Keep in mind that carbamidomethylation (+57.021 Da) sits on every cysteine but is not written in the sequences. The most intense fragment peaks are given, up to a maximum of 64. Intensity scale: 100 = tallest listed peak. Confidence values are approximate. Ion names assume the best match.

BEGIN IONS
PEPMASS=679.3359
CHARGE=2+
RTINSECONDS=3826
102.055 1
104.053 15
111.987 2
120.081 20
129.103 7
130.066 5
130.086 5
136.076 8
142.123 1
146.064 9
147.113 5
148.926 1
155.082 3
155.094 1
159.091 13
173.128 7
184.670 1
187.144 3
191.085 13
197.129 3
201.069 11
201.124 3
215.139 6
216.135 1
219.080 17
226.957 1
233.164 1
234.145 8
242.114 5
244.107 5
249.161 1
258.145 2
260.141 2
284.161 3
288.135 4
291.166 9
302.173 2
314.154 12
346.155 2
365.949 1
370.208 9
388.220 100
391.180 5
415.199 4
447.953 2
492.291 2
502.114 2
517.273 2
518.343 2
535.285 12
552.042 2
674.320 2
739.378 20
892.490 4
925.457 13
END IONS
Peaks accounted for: 147.113 is y1+; 234.145 is y2+; 291.166 is y3+; 388.220 is y4+; 535.285 is y5+; 739.378 is y7+; 925.457 is y8+; 219.080 is b2+; 129.103 is y1-H2O+; 130.086 is y1-NH3+; 216.135 is y2-H2O+; 370.208 is y4-H2O+; 517.273 is y5-H2O+; 201.069 is b2-H2O+; 314.154 is b3-H2O+; 415.199 is b4-H2O+; 191.085 is a2+; 155.082 is int PG; 173.128 is int SL-CO; 187.144 is int LT-CO; 197.129 is int LT-H2O; 201.124 is int SL; 215.139 is int LT; 242.114 is int PGS; 244.107 is int WG; 260.141 is int TW-CO; 284.161 is int SLT-H2O; 288.135 is int TW; 302.173 is int SLT; 391.180 is int WGF; 104.053 is Imm-M; 120.081 is Imm-F; 159.091 is Imm-W
Sequence: MSLTWGFFPGSK (0.99)
Mods: none
Theoretical neutral mass: 1356.6536 Da
Mass error: +2.7 ppm
Matched intensity: 86%
Backbone bonds with an ion: 8 of 11
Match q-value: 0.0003
Protein: Lipoprotein (TPE_1998, S5ZPC3)
Measured neutral mass: 1356.657 Da
Residues the ladder does not order: M1-S2, L3-T4, G6-F7

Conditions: Experimental condition: organism: Treponema pedis; material: cell pellet. Proteolysis: trypsin. Spectrometer: Q Exactive.